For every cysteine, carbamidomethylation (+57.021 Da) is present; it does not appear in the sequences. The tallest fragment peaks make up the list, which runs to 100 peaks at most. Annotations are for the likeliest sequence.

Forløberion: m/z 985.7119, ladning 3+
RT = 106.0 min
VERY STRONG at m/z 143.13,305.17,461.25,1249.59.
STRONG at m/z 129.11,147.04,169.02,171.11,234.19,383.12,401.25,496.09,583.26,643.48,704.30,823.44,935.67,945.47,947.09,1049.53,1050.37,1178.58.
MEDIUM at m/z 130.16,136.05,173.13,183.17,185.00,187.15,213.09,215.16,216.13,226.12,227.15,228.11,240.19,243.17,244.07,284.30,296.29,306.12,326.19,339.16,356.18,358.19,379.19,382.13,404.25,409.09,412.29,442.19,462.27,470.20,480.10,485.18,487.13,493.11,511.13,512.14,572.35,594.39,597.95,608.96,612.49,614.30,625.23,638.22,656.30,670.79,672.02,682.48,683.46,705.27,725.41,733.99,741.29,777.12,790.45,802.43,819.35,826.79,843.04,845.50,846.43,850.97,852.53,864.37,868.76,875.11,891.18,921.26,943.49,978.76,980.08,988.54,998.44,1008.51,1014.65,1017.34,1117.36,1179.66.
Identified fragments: y1 147.04, y2 234.19, y3 305.17, y4 404.25, y5 461.25, y7 704.30, y8 819.35, y10 1049.53, y11 1178.58, y12 1249.59, b2 171.11, b4 401.25, y1-H2O 129.11, y2-H2O 216.13, y6-H2O 572.35, b7-H2O 725.41, a2 143.13, y5 isotope 462.27, y7 isotope 705.27, y10 isotope 1050.37, y11 isotope 1179.66
Candidate: GLETIDNGAES[+79.9663]S[+79.9663]ENEAEDDDNEGVASK, toss-up / GLET[+79.9663]IDNGAES[+79.9663]SENEAEDDDNEGVASK, long shot / GLET[+79.9663]IDNGAESS[+79.9663]ENEAEDDDNEGVASK, long shot
The doubt is over which residue is modified.
Protein match: DNA-directed RNA polymerase III subunit RPC4 (RPC53, P25441) | Location: 127-153 | Precursor neutral mass: 2954.114 Da

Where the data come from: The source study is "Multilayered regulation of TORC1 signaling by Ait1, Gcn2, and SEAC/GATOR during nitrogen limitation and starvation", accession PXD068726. The sample was prepared from Saccharomyces cerevisiae. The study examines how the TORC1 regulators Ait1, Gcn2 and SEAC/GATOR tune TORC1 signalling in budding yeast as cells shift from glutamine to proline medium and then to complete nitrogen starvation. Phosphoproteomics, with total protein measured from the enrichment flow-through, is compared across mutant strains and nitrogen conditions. The proteins had been digested by trypsin. Which instrument? Orbitrap Fusion Lumos. MS2 resolution: low (0.5 m/z tolerance).